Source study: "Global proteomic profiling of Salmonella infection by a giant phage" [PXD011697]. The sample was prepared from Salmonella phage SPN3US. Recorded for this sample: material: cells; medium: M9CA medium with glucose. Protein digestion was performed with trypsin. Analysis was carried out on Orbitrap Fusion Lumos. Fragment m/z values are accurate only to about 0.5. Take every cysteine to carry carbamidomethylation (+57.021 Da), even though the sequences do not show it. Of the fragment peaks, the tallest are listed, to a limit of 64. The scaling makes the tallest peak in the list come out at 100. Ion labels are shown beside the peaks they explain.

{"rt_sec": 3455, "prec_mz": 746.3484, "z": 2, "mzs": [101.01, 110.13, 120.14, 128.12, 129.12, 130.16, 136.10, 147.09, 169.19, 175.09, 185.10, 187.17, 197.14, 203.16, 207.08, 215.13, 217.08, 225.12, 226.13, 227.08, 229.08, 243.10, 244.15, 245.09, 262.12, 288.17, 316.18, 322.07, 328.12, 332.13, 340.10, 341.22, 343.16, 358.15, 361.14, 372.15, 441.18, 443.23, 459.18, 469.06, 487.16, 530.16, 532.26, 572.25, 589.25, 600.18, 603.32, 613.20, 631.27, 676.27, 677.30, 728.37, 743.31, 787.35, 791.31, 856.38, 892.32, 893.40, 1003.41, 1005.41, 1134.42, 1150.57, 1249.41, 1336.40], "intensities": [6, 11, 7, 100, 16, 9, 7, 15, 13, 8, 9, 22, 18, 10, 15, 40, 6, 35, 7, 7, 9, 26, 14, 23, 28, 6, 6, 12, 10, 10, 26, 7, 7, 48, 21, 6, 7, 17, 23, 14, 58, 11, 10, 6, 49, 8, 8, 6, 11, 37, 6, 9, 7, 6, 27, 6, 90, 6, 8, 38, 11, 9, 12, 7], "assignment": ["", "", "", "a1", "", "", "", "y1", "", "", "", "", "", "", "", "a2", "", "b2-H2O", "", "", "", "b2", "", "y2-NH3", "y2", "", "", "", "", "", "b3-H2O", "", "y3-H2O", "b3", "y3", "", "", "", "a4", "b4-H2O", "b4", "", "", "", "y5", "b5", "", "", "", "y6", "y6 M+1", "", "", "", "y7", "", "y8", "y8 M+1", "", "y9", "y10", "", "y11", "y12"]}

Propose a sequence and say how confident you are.
[Acetyl]-LSDEITDSPMVDK
Posterior probability: 0.85
Not ruled out: something else (confidence 0.15)

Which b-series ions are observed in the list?
b2, b3, b4 and b5.

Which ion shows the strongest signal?
You are looking at a1 at m/z 128.12, which corresponds to the first residue (L), charge 1+, minus CO.

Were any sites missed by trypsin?
Missed sites: 0.